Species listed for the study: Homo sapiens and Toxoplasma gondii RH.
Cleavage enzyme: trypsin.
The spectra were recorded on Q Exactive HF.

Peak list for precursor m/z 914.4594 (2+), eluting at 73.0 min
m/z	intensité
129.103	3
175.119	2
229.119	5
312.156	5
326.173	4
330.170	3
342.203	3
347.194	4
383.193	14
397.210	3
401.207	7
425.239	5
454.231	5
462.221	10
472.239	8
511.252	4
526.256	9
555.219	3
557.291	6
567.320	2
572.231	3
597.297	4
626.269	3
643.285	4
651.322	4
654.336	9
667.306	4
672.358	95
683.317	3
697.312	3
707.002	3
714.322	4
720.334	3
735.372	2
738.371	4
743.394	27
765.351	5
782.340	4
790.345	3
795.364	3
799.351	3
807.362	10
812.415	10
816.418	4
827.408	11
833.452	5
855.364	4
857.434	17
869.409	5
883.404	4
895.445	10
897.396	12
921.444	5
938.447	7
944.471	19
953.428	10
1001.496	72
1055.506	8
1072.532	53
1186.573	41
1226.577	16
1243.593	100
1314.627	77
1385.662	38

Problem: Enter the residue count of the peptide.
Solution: Its length is 19 residues.

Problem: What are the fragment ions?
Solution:
347.194: y3 +AEK
462.221: y4 +D
672.358: y6 +PL
743.394: y7 +A
857.434: y8 +N
944.471: y9 +S
1001.496: y10 +G
1072.532: y11 +A
1186.573: y12 +N
1243.593: y13 +G
1314.627: y14 +A
1385.662: y15 +A
229.119: b2 +ID
342.203: b3 +L
129.103: y1-H2O
330.170: y3-NH3
557.291: y5-H2O
1055.506: y11-NH3
1226.577: y13-NH3
425.239: b4-H2O
567.320: b6-H2O
326.173: int(PLD)
397.210: int(APLD)
526.256: int(PLDAE)

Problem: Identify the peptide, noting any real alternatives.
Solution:
* IDLTAAGNAGSNAPLDAEK: very high

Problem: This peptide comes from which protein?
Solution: Ubiquitin carboxyl-terminal hydrolase (BN1205_095190, B9PJX3, Toxoplasma gondii), residues 325 to 343.

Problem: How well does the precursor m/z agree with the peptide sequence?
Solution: Error in ppm: +1.8 (calculated m/z 914.4578).